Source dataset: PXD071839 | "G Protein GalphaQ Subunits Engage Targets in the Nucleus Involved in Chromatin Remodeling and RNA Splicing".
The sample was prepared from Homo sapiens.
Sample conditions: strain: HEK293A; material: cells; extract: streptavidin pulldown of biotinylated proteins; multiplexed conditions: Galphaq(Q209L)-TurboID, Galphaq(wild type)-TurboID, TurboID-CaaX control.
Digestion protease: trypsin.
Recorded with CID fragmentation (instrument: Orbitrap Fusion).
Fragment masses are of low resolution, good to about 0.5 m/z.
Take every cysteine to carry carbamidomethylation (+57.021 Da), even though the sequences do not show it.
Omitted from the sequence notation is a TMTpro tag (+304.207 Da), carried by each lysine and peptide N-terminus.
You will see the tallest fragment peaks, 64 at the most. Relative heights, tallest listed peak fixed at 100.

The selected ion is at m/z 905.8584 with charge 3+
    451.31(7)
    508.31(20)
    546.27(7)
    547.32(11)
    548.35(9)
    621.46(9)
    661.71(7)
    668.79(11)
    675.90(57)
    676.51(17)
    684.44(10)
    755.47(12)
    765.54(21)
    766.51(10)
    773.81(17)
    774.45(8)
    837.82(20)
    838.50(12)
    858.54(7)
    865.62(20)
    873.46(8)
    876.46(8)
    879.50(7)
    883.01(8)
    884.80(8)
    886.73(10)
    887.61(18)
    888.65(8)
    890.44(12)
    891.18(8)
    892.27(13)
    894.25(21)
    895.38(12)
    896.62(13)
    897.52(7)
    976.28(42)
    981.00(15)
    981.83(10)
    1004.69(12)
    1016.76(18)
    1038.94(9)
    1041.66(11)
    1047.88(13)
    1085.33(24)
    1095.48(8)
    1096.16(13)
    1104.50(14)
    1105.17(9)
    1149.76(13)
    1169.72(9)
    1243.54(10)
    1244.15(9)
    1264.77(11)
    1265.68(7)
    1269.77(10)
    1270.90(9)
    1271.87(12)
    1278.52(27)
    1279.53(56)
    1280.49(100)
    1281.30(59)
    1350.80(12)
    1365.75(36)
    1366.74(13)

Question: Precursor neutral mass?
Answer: 2714.553 Da. Working: subtract the proton mass 1.00728 from the m/z, then multiply by 3.

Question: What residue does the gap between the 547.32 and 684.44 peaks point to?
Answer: The gap comes to 137.12. The residue that fits is histidine (H), residue mass 137.06.

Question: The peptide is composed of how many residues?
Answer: Peptide length = 16 residues.

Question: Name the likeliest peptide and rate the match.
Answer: LEHAYKPVQFEGSLGK
Match confidence: 99%

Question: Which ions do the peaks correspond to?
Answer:
451.31 y1+
508.31 y2+
547.32 b2+
621.46 y3+
675.90 b6++
684.44 b3+
755.47 b4+
765.54 y5+
766.51 y5+ iso1
773.81 b8++
876.46 y6-H2O+
976.28 b11++
981.00 y12++
1004.69 b12++
1016.76 y13++
1041.66 y7+
1085.33 y14++
1104.50 b14++
1149.76 y15++
1169.72 y8+
1350.80 b6+
1365.75 y10+
1366.74 y10+ iso1